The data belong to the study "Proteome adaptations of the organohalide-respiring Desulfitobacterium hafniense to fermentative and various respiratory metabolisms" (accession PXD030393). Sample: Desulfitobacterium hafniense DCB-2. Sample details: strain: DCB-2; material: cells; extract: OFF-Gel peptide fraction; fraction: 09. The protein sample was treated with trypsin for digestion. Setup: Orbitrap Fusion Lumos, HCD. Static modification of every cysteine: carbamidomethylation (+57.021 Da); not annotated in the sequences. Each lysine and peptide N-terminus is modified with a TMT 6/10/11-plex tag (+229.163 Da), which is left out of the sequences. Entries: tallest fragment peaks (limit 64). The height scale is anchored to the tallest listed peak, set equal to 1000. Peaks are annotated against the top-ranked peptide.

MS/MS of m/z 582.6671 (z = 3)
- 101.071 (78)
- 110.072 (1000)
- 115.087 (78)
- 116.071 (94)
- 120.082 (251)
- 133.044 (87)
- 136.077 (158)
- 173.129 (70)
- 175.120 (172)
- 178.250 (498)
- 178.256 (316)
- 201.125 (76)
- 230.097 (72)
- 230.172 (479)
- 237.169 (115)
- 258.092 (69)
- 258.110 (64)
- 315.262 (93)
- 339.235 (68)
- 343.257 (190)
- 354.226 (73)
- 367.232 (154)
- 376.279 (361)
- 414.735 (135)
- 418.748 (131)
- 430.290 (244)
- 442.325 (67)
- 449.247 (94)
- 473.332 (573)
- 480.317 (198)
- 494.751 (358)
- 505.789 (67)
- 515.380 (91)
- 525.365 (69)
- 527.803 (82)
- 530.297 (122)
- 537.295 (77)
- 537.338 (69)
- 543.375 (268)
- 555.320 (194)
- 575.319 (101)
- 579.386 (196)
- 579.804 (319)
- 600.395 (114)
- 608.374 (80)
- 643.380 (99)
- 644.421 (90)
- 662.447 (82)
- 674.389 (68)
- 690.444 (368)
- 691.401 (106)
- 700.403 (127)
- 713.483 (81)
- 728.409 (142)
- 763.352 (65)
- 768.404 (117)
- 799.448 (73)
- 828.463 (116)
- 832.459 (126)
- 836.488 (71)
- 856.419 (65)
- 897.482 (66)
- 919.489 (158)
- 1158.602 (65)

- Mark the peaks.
  175.120: y1
575.319: y5
674.389: y6
832.459: y8
919.489: y9
343.257: b1
430.290: b2
543.375: b3
690.444: b4
700.403: b11++
525.365: b3-H2O
527.803: b8-H2O++
315.262: a1
515.380: a3
662.447: a4
110.072: immonium H
120.082: immonium F
230.172: intact tag

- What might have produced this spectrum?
  - ISIFHSGTVVETAR: confident, 99%